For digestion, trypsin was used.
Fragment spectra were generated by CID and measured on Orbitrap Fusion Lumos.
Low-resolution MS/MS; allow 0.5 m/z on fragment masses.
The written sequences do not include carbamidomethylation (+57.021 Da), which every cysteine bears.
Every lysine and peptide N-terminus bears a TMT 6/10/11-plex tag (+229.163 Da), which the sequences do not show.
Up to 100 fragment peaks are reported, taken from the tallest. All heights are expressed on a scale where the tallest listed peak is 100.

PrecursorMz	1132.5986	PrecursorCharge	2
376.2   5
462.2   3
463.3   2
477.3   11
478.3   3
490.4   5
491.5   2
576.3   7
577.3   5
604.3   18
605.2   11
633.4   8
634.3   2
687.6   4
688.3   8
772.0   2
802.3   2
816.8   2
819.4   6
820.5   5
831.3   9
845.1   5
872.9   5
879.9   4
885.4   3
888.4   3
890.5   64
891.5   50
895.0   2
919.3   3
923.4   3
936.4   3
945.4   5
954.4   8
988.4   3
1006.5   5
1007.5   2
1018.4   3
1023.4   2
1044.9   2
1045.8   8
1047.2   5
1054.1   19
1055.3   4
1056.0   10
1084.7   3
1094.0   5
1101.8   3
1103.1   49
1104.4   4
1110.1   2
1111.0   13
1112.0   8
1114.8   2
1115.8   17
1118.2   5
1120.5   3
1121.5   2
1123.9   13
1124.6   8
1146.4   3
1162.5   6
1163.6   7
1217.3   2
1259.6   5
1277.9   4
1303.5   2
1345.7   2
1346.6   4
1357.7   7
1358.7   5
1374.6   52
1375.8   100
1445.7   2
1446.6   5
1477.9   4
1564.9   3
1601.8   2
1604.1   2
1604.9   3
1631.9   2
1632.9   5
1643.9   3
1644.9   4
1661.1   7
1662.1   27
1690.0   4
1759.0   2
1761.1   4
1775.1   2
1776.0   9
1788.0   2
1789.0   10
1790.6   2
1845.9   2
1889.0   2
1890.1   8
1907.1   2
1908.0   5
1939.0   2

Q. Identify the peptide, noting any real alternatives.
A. PYNPSMSRPDAWGVTK (prob. 99%)

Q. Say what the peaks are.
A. y1 = 376.2, a2 = 462.2, y2 = 477.3, y2 iso1 = 478.3, b3 = 604.3, y4 = 633.4, y4 iso1 = 634.3, b10(2+) = 688.3, y5 = 819.4, y13(2+) = 831.3, y6 = 890.5, b6 = 919.3, b7 = 1006.5, b7 iso1 = 1007.5, b8 = 1162.5, b9 = 1259.6, y10 = 1345.7, a10 = 1346.6, b10 = 1374.6, b11 = 1445.7

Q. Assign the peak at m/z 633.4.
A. The identity of the m/z 633.4 peak is y4: the last 4 residues (GVTK), charge 1+.

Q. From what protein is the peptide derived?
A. Betaine--homocysteine S-methyltransferase 1 (Bhmt, O35490), residues 362 to 377.